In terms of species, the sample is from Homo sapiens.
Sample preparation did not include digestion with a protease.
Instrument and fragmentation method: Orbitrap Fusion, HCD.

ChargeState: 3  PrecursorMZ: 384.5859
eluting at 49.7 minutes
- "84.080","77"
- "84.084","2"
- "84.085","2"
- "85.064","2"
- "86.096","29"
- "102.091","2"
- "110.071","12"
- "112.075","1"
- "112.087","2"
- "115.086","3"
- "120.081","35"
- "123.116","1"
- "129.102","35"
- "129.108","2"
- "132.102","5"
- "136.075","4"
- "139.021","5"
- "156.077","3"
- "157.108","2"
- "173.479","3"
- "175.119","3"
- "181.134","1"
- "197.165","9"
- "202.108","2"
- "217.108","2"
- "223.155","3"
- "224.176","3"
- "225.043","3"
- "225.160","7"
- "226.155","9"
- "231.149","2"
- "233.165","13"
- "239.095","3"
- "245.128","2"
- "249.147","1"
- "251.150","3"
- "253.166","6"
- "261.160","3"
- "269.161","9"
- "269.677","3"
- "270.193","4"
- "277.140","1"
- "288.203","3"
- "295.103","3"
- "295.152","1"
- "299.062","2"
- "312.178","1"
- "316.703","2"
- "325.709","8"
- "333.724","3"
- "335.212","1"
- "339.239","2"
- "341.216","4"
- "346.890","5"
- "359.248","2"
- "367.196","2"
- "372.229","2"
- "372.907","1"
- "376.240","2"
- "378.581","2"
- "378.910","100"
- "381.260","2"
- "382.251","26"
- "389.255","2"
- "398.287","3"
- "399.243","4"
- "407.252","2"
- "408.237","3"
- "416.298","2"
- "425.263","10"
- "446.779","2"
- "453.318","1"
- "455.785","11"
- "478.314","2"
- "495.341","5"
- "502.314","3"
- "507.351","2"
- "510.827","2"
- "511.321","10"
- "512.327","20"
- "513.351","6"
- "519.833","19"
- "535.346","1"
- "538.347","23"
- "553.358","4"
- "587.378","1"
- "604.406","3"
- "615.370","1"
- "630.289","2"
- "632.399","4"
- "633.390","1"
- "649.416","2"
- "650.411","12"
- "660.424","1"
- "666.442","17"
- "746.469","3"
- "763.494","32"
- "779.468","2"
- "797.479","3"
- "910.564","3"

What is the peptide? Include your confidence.
1) KLFPKLRHL (0.99)

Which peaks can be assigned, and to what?
precursor-NH3+++: 378.910
immonium K-NH3: 84.080
immonium F: 120.081
y6: 763.494
immonium L/I: 86.096
y6++: 382.251
y4: 538.347
y8++: 512.327
y5: 666.442
internal LF-CO: 233.165
immonium H: 110.071
y7++: 455.785
y3: 425.263
y2: 269.161
internal PK: 226.155
b2-NH3: 225.160
internal PKLR: 495.341
y1: 132.102
internal LR: 270.193
internal PKLRH: 632.399
y6-NH3: 746.469
y7: 910.564
y3-NH3: 408.237
y2-H2O: 251.150
b8-NH3++: 502.314
y5++: 333.724
b2-H2O: 224.176
internal LF: 261.160
y4++: 269.677
internal KLR: 398.287
internal PKL: 339.239
immonium R-NH3: 112.087
y5-NH3: 649.416
b3: 389.255
internal FP: 245.128
precursor-H2O+++: 378.581
b3-NH3: 372.229
b8++: 510.827
y3-H2O: 407.252
internal KLRH: 535.346

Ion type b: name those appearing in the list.
b3 and b8.

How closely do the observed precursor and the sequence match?
Error in ppm: +1.7 (calculated m/z 384.5852).

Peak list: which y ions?
y1, y2, y3, y4, y5, y6, y7 and y8.

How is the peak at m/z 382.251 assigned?
m/z 382.251 is assigned as y6++, that is, the last 6 residues (PKLRHL), charge 2+.